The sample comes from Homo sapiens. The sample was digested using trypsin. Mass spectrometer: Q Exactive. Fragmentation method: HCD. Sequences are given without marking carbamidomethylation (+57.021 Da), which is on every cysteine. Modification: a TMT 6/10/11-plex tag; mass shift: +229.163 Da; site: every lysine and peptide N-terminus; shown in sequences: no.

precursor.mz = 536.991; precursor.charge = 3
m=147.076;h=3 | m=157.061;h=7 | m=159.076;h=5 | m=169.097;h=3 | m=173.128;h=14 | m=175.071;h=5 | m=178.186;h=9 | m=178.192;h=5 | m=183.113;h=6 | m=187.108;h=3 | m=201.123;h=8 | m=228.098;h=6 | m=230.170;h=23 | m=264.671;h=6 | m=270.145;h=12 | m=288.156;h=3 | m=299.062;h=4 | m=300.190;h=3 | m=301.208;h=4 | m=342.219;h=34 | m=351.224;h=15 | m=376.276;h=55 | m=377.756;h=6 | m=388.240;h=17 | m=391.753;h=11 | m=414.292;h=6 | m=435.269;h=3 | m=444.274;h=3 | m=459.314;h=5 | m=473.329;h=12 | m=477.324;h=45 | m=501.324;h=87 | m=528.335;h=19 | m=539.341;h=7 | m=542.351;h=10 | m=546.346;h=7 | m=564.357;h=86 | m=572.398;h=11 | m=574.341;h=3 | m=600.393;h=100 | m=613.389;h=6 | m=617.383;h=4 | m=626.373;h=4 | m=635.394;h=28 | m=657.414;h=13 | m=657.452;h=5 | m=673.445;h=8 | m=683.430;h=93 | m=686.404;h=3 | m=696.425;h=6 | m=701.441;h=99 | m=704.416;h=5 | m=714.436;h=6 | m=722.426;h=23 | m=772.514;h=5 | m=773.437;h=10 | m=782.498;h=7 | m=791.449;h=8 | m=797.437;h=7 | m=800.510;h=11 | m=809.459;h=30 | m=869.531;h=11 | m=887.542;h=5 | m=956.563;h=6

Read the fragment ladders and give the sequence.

The neutral mass of the precursor (m/z 536.991, 3+) is 1607.951 Da.

y series, C-terminal end first, starting from the mass of water plus a proton (19.018):
y1 376.276: +357.258 = K(+229.16)
y2 477.324: +101.048 = T
y3 564.357: +87.033 = S
y4 635.394: +71.037 = A
y5 722.426: +87.032 = S
y6 809.459: +87.033 = S
MH+ - last y ion: 799.50 = an unread stretch

b ladder, read from the N-terminal end, beginning with a proton (1.007):
b2 388.240: +387.233 = a mass that would fit A + S, or G + T, after taking off the terminal +229.16
b3 501.324: +113.084 = L/I
b4 600.393: +99.069 = V
b5 701.441: +101.048 = T
b6 800.510: +99.069 = V
b7 887.542: +87.032 = S

These singly charged ions give only part of the sequence: {387.233}LVTVSSASTK. Each L may be isoleucine.

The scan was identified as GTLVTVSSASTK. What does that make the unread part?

387.233 = [TMT6plex]-GT (calculated 387.232)
Its calculated mass is 1607.950 Da, and the precursor gives 1607.951.

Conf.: 0.99
What each peak is: 376.28: y1, 477.32: y2, 564.36: y3, 635.39: y4, 722.43: y5, 809.46: y6, 388.24: b2, 501.32: b3, 600.39: b4, 701.44: b5, 800.51: b6, 887.54: b7, 459.31: y2-H2O, 546.35: y3-H2O, 617.38: y4-H2O, 704.42: y5-H2O, 791.45: y6-H2O, 683.43: b5-H2O, 782.50: b6-H2O, 869.53: b7-H2O, 956.56: b8-H2O, 473.33: a3, 572.40: a4, 673.45: a5, 772.51: a6, 147.08: internal SS-CO, 157.06: internal SS-H2O, 159.08: internal SA, 169.10: internal VS-H2O, 173.13: internal VT-CO, 175.07: internal SS, 183.11: internal VT-H2O, 187.11: internal VS, 201.12: internal VT, 270.15: internal TVS-H2O, 288.16: internal TVS, 300.19: internal VTV, 230.17: intact tag